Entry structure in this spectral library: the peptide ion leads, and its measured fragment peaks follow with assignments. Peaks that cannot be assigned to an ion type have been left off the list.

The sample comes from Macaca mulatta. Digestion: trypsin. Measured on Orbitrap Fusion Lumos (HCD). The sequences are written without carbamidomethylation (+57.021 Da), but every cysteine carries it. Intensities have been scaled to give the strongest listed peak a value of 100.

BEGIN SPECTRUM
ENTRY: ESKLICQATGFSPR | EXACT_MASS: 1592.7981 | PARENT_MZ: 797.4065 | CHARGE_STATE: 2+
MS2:
{133.043, 9.4%}[immonium C(cam)] {175.119, 5.2%}[y1] {216.135, 7.7%}[internal-SK] {327.167, 10.2%}[b3-H2O]
{345.177, 8.2%}[b3] {359.202, 7.7%}[y3] {440.250, 25.0%}[b4-H2O] {458.262, 27.3%}[b4]
{553.340, 6.8%}[b5-H2O] {563.295, 9.2%}[y5] {571.347, 14.1%}[b5] {664.343, 17.1%}[y6]
{689.365, 18.5%}[y12²⁺] {732.893, 6.5%}[y13²⁺] {735.376, 21.6%}[y7] {788.404, 19.5%}[p-H2O²⁺]
{863.438, 27.2%}[y8] {1023.469, 100.0%}[y9] {1136.552, 72.0%}[y10] {1249.630, 40.6%}[y11]
END SPECTRUM
Confidence in the match: almost certain

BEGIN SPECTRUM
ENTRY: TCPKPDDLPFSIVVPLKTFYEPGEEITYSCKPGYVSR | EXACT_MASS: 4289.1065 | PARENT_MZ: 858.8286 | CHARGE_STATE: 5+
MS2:
{173.128, 8.1%}[internal-SI-CO] {183.149, 9.7%}[internal-LP-CO] {201.123, 8.1%}[internal-SI] {211.144, 7.6%}[internal-LP]
{217.134, 19.2%}[internal-PF-CO] {226.155, 17.8%}[internal-PK] {234.091, 10.4%}[a2] {245.128, 13.7%}[internal-PF]
{262.086, 47.2%}[b2] {284.124, 6.1%}[internal-EPG] {300.192, 16.2%}[internal-SIV] {314.151, 36.9%}[internal-PFS-H2O]
{332.161, 13.0%}[internal-PFS] {339.240, 26.2%}[internal-PLK] {413.168, 13.9%}[internal-EPGE] {440.289, 8.7%}[internal-PLKT]
{441.199, 9.6%}[internal-PDDL] {512.743, 16.2%}[b9²⁺] {526.252, 8.2%}[internal-PGEEI] {527.259, 9.3%}[y9²⁺]
{544.314, 9.6%}[internal-PFSIV] {553.263, 7.6%}[internal-PKPDD] {581.305, 6.2%}[y5] {586.279, 6.4%}[b10²⁺]
{614.962, 31.3%}[y16³⁺] {620.788, 40.7%}[b11-H2O²⁺] {629.792, 17.0%}[b11²⁺] {643.381, 6.9%}[internal-PFSIVV]
{659.316, 17.6%}[y11²⁺] {666.347, 55.9%}[internal-PKPDDL] {677.328, 16.9%}[b12-H2O²⁺] {678.357, 84.3%}[y6]
{715.859, 9.7%}[y12²⁺] {735.867, 7.8%}[b13²⁺] {750.421, 13.1%}[internal-PLKTFY] {780.380, 7.5%}[y13²⁺]
{780.883, 11.3%}[y13²⁺ isotope] {806.455, 13.7%}[y7] {814.341, 21.7%}[b7] {837.731, 14.9%}[y21³⁺]
{873.414, 13.0%}[y15²⁺] {907.780, 48.8%}[y23³⁺] {913.429, 8.4%}[y16-NH3²⁺] {921.939, 91.0%}[y16²⁺]
{927.425, 100.0%}[b8] {940.802, 27.8%}[y24³⁺] {966.477, 16.3%}[y8] {973.830, 8.6%}[y25³⁺]
{974.159, 21.3%}[y25³⁺ isotope] {977.950, 6.1%}[y17-NH3²⁺] {986.456, 9.4%}[y17²⁺] {986.964, 13.2%}[y17²⁺ isotope]
{1011.520, 8.3%}[y26³⁺] {1040.529, 16.8%}[y27³⁺] {1053.514, 32.4%}[y9] {1067.992, 19.9%}[y18²⁺]
{1078.576, 8.1%}[b19²⁺] {1089.555, 7.2%}[y28³⁺] {1141.527, 19.8%}[y19²⁺] {1171.552, 8.7%}[b10]
{1192.048, 27.4%}[y20²⁺] {1216.577, 25.7%}[y10] {1240.567, 21.0%}[b11-H2O] {1256.099, 11.4%}[y21²⁺]
{1258.581, 13.5%}[b11] {1317.624, 30.9%}[y11] {1361.167, 28.5%}[y23²⁺] {1371.653, 6.8%}[b12]
{1430.702, 8.2%}[y12] {1569.790, 9.1%}[b14] {1570.803, 10.0%}[b14 isotope] {1842.856, 13.0%}[y16]
{1843.873, 16.0%}[y16 isotope]
END SPECTRUM
Confidence in the match: almost certain

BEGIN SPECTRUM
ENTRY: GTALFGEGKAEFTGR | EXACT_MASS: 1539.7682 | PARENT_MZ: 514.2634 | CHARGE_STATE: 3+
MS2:
{131.081, 11.1%}[a2] {141.066, 23.1%}[b2-H2O] {159.077, 17.7%}[b2] {173.091, 5.7%}[internal-TA]
{175.119, 10.6%}[y1] {186.124, 15.6%}[internal-GK] {187.071, 6.3%}[internal-GE] {212.103, 63.8%}[b3-H2O]
{230.113, 11.3%}[b3] {333.192, 23.5%}[y3] {433.231, 21.1%}[y8²⁺] {480.259, 25.9%}[y4]
{526.264, 70.9%}[y10²⁺] {599.797, 100.0%}[y11²⁺] {609.299, 17.2%}[y5] {656.340, 37.9%}[y12²⁺]
{680.338, 54.4%}[y6] {691.856, 31.0%}[y13²⁺] {808.421, 10.6%}[y7] {865.466, 33.8%}[y8]
{1051.522, 17.7%}[y10]
END SPECTRUM
Confidence in the match: almost certain